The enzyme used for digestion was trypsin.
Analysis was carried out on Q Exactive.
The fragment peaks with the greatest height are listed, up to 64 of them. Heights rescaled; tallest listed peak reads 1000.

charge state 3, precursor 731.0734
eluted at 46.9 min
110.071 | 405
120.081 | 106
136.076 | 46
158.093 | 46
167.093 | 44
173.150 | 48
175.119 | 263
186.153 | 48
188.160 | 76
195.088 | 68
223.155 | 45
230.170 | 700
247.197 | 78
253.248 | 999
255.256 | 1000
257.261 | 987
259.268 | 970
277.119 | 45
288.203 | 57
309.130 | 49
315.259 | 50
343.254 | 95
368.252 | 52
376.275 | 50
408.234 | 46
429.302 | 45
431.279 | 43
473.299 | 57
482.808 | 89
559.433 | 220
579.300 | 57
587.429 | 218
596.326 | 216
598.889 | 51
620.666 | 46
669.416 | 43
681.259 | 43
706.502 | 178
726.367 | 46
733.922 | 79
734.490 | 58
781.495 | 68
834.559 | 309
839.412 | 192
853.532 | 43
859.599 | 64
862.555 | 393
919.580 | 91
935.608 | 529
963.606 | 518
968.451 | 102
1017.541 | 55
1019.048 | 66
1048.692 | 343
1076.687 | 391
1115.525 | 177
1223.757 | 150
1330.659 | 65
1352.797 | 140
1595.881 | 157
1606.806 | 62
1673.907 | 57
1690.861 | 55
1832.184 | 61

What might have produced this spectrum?
  [TMT6plex]-K[TMT6plex]FQTLFENENGHIR: 99%

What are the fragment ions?
110.071 -> H immonium, 120.081 -> F immonium, 158.093 -> y_1-NH3, 175.119 -> y_1, 230.170 -> tag ion, 288.203 -> y_2, 309.130 -> int(NGH), 408.234 -> y_3-NH3, 473.299 -> b_4-H2O^2, 559.433 -> a_1, 579.300 -> y_5-NH3, 587.429 -> b_1, 596.326 -> y_5, 706.502 -> a_2, 733.922 -> b_8^2, 734.490 -> b_2, 834.559 -> a_3, 839.412 -> y_7, 862.555 -> b_3, 935.608 -> a_4, 963.606 -> b_4, 968.451 -> y_8, 1048.692 -> a_5, 1076.687 -> b_5, 1115.525 -> y_9, 1223.757 -> b_6, 1352.797 -> b_7, 1595.881 -> b_9

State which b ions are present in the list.
b1, b2, b3, b4, b5, b6, b7, b8 and b9.

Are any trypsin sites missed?
The number of missed sites is 1: after K1.